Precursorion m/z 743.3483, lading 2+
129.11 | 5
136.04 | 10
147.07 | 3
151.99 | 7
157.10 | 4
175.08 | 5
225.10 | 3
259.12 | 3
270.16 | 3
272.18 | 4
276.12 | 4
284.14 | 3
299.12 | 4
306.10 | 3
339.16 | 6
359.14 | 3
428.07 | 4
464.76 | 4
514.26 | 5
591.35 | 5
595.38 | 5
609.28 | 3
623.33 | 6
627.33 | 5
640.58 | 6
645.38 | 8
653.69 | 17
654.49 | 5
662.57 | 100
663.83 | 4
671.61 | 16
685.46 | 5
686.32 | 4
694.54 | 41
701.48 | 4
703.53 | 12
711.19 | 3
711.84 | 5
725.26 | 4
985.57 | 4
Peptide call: not identified

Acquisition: Material from Mus musculus was analysed. Instrument = Orbitrap Fusion Lumos. Fragment m/z values are accurate only to about 0.5.